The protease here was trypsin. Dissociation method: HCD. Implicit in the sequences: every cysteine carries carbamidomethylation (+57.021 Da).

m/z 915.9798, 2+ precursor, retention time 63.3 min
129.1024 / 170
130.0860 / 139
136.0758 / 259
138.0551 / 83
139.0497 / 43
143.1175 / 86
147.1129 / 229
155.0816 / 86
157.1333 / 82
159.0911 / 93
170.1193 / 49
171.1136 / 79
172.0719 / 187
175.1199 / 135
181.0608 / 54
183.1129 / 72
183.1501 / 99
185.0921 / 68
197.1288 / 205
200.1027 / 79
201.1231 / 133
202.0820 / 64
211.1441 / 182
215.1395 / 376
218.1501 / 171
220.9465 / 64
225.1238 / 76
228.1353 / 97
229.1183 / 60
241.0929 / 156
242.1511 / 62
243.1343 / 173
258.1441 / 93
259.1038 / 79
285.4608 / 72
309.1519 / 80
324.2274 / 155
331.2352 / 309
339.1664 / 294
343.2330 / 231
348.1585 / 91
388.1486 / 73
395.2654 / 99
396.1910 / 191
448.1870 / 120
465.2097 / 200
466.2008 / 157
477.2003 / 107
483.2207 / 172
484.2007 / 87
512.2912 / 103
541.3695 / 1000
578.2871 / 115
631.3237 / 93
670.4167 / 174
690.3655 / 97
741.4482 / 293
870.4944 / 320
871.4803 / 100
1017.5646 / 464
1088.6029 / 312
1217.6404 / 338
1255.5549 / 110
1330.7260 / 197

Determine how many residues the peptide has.
Peptide length = 17 residues.

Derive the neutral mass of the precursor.
Subtract 1.00728 from the m/z and multiply the result by 2: 1829.945 Da.

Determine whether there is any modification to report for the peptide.
No, none to report.

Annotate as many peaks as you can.
541.3695 y5; 1017.5646 y9; 215.1395 a2; 1217.6404 y11; 870.4944 y8; 1088.6029 y10; 331.2352 y3; 339.1664 b3-H2O; 741.4482 y7; 147.1129 y1; 1330.7260 y12; 396.1910 b4-H2O; 172.0719 int NG; 211.1441 int PL; 670.4167 y6; 243.1343 b2; 483.2207 b5-H2O; 218.1501 y2; 129.1024 y1-H2O; 241.0929 int NGS-H2O; 324.2274 int PLL; 130.0860 y1-NH3; 201.1231 y2-NH3; 477.2003 int EAFE; 395.2654 int PLLA; 183.1501 int PL-CO; 228.1353 int IN; 258.1441 int GSL; 348.1585 int EAF; 484.2007 b5-NH3; 259.1038 int NGS; 225.1238 b2-H2O

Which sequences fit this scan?
EINGSLEAFEAEPLLAK [99%]

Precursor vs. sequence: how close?
Error in ppm: +2.2 (calculated m/z 915.9778).

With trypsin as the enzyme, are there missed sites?
None.

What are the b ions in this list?
b2.